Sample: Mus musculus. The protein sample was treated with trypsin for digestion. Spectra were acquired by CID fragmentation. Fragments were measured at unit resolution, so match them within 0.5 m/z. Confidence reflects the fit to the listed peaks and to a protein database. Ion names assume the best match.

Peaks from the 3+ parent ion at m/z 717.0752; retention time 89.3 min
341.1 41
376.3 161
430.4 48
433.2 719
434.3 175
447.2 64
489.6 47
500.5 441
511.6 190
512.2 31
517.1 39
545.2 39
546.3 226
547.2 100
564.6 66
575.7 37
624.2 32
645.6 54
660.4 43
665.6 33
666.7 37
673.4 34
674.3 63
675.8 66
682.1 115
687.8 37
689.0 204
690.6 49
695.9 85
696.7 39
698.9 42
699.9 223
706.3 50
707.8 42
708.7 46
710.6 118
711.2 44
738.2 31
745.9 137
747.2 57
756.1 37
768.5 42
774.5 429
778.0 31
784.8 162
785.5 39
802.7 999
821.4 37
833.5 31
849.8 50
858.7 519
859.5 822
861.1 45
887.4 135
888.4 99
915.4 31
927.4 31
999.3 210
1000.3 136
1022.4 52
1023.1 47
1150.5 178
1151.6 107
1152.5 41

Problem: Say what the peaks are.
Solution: y1 = 376.3, y2 = 433.2, y2 isotope = 434.3, y7(2+) = 500.5, b7(2+) = 511.6, y3 = 546.3, y3 isotope = 547.2, y10(2+) = 674.3, b11(2+) = 745.9, y5 = 774.5, b12(2+) = 802.7, b13(2+) = 858.7, b14(2+) = 887.4, b7 = 1022.4, b8 = 1150.5, b8 isotope = 1151.6

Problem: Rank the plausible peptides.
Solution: (+229.16)-C(+57.02)ISVIGYQPQDLLGK(+229.16) (prob. 99%)